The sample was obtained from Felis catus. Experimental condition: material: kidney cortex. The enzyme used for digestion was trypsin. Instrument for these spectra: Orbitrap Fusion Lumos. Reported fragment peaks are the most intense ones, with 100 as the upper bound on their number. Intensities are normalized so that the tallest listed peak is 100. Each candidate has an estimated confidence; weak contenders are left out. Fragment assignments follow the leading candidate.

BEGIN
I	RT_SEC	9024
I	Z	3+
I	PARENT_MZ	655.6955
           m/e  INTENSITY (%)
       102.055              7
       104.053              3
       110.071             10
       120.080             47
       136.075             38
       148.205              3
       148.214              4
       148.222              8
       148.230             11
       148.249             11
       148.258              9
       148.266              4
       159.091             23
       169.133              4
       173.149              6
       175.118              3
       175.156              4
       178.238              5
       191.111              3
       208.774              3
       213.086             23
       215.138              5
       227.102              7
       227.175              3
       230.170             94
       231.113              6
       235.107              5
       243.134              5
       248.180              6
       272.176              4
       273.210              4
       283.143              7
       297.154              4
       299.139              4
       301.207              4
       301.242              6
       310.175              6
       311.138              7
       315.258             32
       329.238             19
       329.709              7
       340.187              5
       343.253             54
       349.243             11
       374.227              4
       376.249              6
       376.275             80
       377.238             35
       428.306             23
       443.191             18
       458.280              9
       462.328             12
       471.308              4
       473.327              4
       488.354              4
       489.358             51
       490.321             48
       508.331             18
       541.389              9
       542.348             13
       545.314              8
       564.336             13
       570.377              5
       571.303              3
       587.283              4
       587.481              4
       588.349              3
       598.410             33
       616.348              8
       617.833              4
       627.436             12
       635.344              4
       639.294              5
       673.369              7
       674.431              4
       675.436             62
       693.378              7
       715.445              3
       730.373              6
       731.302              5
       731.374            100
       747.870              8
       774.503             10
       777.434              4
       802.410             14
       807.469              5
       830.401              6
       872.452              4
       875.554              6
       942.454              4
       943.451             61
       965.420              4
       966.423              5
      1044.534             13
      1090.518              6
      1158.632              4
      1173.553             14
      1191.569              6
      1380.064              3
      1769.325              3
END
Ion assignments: {"imm F": 120.080, "imm W": 159.091, "int. DP": 213.086, "whole tag": 230.170, "a1": 315.258, "y3-NH3 2+": 329.709, "b1": 343.253, "y1": 376.275, "b2": 458.280, "y2": 489.358, "b3": 545.314, "a4": 588.349, "b4": 616.348, "y3": 675.436, "b5": 731.374, "y4": 774.503, "y5": 875.554, "b7": 943.451, "b8": 1090.518, "b9-H2O": 1173.553, "b9": 1191.569}
Rank 1: [+229.1629]-LDSADPDFTVWIK[+229.1629] - 99%
Modifications: a TMT 6/10/11-plex tag on the N-terminus and a TMT 6/10/11-plex tag on K13; Cleavages seen: 11 of 12; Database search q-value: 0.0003; From protein: SGT1 homolog, MIS12 kinetochore complex assembly cochaperone (SUGT1, A0ABI7YR46)